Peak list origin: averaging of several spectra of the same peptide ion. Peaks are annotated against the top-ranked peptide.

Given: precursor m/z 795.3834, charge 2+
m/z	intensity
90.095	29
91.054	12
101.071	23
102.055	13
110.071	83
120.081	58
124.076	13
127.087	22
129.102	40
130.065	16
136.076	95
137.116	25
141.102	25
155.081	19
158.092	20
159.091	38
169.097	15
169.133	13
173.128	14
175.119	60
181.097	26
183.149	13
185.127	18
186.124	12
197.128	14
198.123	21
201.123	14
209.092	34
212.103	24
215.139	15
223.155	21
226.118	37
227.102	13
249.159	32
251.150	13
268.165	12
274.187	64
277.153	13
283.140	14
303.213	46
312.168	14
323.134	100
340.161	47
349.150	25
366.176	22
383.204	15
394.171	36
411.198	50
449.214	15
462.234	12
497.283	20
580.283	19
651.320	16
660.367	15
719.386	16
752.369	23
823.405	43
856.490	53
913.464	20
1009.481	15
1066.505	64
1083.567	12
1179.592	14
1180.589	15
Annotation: 175.119: y1+ | 274.187: y2+ | 660.367: y6+ | 856.490: y8+ | 158.092: y1-NH3+ | 136.076: imm. Y | 159.091: imm. W
Candidate: WYGPN[Deamidated]DPVSLADVR
Probability: 0.90
Calculated mass: 1588.7522 Da
Protein's organism: Escherichia coli

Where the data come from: Sample: Escherichia coli. The technique used to fragment the peptides was HCD.